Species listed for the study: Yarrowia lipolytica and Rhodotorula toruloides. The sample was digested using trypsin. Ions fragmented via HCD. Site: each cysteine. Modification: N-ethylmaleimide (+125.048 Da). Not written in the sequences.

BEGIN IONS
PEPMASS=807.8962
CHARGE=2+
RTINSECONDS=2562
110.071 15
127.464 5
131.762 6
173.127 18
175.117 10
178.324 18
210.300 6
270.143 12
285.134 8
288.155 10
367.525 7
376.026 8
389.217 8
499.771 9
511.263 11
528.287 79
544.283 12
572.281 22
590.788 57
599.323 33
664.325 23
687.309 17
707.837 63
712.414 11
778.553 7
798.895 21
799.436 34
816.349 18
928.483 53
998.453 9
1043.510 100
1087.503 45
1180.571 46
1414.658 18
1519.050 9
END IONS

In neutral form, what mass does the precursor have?
1613.778 Da, calculated as (m/z − 1.00728) × 2.

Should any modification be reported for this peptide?
No modifications to list.

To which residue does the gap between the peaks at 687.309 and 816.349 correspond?
Observed difference: 129.040. Matching residue: glutamate (E). Residue mass: 129.043.

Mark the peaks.
y1 +R 175.12
y4 +PQQ 528.29
y5 +A 599.32
y6 +L 712.41
y7 +S 799.44
y8 +E 928.48
y9 +D 1043.51
y10 +H 1180.57
y10 2+ 590.79
y11 2+ +F 664.33
y12 +S 1414.66
y12 2+ 707.84
b3 +SIS 288.16
b5 +FH 572.28
b6 +D 687.31
b7 +E 816.35
b10 +SLA 1087.50
y4-NH3 511.26
b3-H2O 270.14
b9-H2O 998.45
a2 173.13
a5 544.28
prec-H2O 2+ 798.90
int FH 285.13
imm H 110.07

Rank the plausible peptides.
SISFHDESLAPQQR, probability 99%